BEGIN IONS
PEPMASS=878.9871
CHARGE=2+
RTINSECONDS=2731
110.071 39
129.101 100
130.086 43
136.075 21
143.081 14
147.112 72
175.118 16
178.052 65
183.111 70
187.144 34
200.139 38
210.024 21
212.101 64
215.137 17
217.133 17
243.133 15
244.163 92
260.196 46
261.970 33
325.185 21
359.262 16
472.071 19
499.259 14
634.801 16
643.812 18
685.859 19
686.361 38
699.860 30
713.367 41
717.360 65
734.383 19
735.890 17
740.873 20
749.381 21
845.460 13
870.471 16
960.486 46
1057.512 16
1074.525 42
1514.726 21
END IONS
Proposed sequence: [Carbamidomethyl]-GLRDFAKDNPNLVIK
P(correct): 45%
Alternatives: GLRD[Carbamidomethyl]FAKDNPNLVIK (confidence 15%); anything else (confidence 40%)
Peaks accounted for (first sequence): y1-H2O = 129.101, y1-NH3 = 130.086, y1 = 147.112, a2 = 200.139, y2 = 260.196, internal PNL = 325.185, y3 = 359.262, b4 = 499.259, b11-NH3^2+ = 634.801, b12^2+ = 699.860, b6 = 717.360, b13-NH3^2+ = 740.873, b13^2+ = 749.381, b7 = 845.460, p-NH3^2+ = 870.471, b8 = 960.486, b9-NH3 = 1057.512, b9 = 1074.525

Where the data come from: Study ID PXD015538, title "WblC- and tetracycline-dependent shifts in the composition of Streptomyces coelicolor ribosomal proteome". Sample species: Streptomyces coelicolor A3(2). Recorded for this sample: strain: A3(2); material: 70S ribosome fraction; genotype: wild type; treatment: untreated. The enzyme used for digestion was trypsin. Instrument: Q Exactive, HCD.